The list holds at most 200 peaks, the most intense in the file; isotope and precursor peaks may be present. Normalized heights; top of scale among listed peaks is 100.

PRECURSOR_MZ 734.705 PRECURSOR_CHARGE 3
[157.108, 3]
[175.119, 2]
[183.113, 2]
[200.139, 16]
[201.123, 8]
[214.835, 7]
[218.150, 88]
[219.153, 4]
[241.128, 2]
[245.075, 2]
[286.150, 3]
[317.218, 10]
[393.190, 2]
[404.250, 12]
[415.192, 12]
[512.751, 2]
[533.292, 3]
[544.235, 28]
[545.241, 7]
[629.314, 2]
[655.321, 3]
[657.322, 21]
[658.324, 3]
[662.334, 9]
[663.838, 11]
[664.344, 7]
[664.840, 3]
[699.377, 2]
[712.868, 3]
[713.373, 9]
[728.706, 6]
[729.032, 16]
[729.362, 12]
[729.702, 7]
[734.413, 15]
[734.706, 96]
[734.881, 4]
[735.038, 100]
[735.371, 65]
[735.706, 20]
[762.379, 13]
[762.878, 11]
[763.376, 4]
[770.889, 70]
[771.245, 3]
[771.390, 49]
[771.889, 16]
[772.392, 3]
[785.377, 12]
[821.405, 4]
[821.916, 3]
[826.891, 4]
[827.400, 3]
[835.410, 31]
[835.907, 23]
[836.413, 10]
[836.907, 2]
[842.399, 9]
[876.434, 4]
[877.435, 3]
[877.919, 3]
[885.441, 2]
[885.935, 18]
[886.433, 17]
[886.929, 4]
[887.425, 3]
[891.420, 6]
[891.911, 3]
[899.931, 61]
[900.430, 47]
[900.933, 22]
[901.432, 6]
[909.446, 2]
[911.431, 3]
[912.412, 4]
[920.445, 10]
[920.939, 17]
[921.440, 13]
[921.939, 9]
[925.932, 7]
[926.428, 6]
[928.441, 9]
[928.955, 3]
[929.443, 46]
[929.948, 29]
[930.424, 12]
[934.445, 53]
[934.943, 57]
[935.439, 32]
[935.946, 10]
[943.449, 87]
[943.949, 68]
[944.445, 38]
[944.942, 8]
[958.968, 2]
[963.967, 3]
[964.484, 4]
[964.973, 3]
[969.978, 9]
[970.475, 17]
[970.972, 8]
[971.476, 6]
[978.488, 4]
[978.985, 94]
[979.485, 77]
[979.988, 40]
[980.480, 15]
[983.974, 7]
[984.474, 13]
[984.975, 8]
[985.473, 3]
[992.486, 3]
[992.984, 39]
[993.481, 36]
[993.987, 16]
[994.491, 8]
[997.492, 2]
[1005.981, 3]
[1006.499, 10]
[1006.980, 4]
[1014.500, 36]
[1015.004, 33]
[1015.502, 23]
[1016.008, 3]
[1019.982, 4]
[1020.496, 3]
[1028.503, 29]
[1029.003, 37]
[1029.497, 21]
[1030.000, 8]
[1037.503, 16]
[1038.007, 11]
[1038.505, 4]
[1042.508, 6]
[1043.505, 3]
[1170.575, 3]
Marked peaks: 218.150 y2 +AK, 317.218 y3 +V, 404.250 y4 +S, 533.292 y5 +E, 662.334 y6 +E, 876.434 y8 +VD, 286.150 b2 +RE, 415.192 b3 +E, 544.235 b4 +E, 657.322 b5 +I, 785.377 b6 +Q, 393.190 b6++, 842.399 b7 +G, 1042.508 b9 +SL, 1170.575 b10 +Q, 663.838 b11++ +R, 713.373 b12++ +V, 770.889 b13++ +D, 835.410 b14++ +E, 899.931 b15++ +E, 943.449 b16++ +S, 992.984 b17++ +V, 1028.503 b18++ +A, 200.139 y2-H2O, 201.123 y2-NH3, 1014.500 y18-H2O++, 912.412 b8-NH3, 512.751 b9-H2O++, 655.321 b11-NH3++, 762.379 b13-NH3++, 826.891 b14-NH3++, 891.420 b15-NH3++, 934.445 b16-H2O++, 983.974 b17-H2O++, 984.474 b17-NH3++, 1019.982 b18-NH3++, 728.706 parent-H2O+++, 729.032 parent-NH3+++, 734.706 parent+++, 245.075 int(DE), 219.153 y2 iso1, 545.241 b4 iso1, 658.324 b5 iso1, 664.344 b11++ iso1, 664.840 b11++ iso2, 729.362 parent-NH3+++ iso1, 729.702 parent-NH3+++ iso2, 735.038 parent+++ iso1, 735.371 parent+++ iso2, 735.706 parent+++ iso3, 762.878 b13-NH3++ iso1, 763.376 b13-NH3++ iso2, 771.390 b13++ iso1, 771.889 b13++ iso2, 772.392 b13++ iso3, 827.400 b14-NH3++ iso1, 835.907 b14++ iso1, 836.413 b14++ iso2, 836.907 b14++ iso3, 877.435 y8 iso1, 900.430 b15++ iso1, 900.933 b15++ iso2, 901.432 b15++ iso3, 934.943 b16-H2O++ iso1, 935.439 b16-H2O++ iso2, 935.946 b16-H2O++ iso3, 943.949 b16++ iso1, 944.445 b16++ iso2, 944.942 b16++ iso3, 984.975 b17-NH3++ iso1, 985.473 b17-NH3++ iso2, 993.481 b17++ iso1, 993.987 b17++ iso2, 994.491 b17++ iso3, 1015.004 y18-H2O++ iso1, 1015.502 y18-H2O++ iso2, 1016.008 y18-H2O++ iso3, 1029.003 b18++ iso1, 1029.497 b18++ iso2, 1030.000 b18++ iso3, 1043.505 b9 iso1
Best candidate: REEEIQGSLQRVDEESVAK
Probability correct: 0.99
Chemical formula: C90H152N28O36
Monoisotopic mass: 2201.0924 Da
Share of listed intensity explained: 74%
Backbone bonds with an ion: 16 of 18
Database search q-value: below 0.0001
Protein's organism: Dreissena polymorpha
Precursor neutral mass: 2201.093 Da
Order not shown by the fragments: R1-E2, S8-L9

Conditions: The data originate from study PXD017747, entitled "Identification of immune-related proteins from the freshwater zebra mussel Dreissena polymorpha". Taxonomy: Dreissena polymorpha. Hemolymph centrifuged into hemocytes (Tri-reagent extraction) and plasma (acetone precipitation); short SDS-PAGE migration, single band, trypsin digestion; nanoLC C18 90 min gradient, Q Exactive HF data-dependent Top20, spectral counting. The peptides come from proteins digested with trypsin. Instrument = Q Exactive HF.